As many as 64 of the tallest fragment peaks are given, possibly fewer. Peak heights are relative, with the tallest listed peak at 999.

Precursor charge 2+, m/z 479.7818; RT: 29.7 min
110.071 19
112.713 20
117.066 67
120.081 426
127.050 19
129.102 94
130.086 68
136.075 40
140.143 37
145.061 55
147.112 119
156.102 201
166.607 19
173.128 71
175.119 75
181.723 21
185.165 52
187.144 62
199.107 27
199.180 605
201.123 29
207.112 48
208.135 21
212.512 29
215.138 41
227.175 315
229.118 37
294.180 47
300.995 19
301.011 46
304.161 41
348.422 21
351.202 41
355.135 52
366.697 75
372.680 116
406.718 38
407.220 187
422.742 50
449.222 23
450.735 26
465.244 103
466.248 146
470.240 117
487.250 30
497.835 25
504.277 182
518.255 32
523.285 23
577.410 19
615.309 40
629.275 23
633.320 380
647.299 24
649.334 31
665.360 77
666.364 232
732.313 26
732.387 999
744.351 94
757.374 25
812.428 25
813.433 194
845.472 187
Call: LLVEK(lac)ER, probability 90%
Modified residues: lactylation on K5
Formula: C42H75N11O14
Error: -0.5 ppm
Matched intensity: 47%
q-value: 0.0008
Measured neutral mass: 957.549 Da
Order not shown by the fragments: none
Annotated peaks: y5 (732.387) | a2 (199.180) | y4 (633.320) | b2 (227.175) | y6 (845.472) | y3 (504.277) | y1 (175.119) | y5 2+ (366.697) | y2 (304.161) | y4-H2O (615.309) | int(VE) (229.118) | y3-NH3 (487.250) | int(VE-CO) (201.123)

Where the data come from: The origin of the sample is Frankliniella sp. BIOUG14947-G11. Whole thrips ground in liquid nitrogen, urea lysis, TCA precipitation, trypsin digestion, anti-L-lactyllysine antibody immunoaffinity enrichment; nanoLC reversed-phase C18, 60 min gradient, Orbitrap data-dependent MS/MS (HCD). Sample details: material: whole insect; extract: anti-lactyllysine immunoaffinity enrichment. Peptides were generated by digestion with trypsin. The instrument in this experiment was Q Exactive HF; ions were fragmented by HCD.